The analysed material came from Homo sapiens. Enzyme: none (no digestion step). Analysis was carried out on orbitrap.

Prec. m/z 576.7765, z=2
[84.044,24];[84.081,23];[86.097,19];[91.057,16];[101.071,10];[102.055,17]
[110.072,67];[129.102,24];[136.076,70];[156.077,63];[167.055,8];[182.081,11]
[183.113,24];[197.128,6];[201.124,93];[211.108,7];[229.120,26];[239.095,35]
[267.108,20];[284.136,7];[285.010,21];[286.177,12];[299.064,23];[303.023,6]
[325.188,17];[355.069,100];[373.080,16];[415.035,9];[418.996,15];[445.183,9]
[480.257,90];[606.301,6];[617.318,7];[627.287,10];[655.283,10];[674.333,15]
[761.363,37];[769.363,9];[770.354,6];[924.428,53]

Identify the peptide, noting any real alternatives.
EVYSGHPVQH - 0.99

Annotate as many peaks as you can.
y1 (156.077) | y2 (284.136) | y4 (480.257) | y5 (617.318) | y6 (674.333) | y7 (761.363) | y8 (924.428) | b2 (229.120) | b7 (770.354) | y2-NH3 (267.108) | b2-H2O (211.108) | b6-H2O (655.283) | a1 (102.055) | a2 (201.124) | internal PV (197.128) | internal PVQ (325.188) | internal YSGH (445.183) | Imm-E-H2O (84.044) | Imm-Q (101.071) | Imm-H (110.072) | Imm-Y (136.076)

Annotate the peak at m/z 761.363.
mz=761.363; ion=y7; description=the last 7 residues (SGHPVQH), charge 1+

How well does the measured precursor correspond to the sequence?
Error +2.1 ppm vs. calculated m/z 576.7753.

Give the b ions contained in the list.
b2 and b7.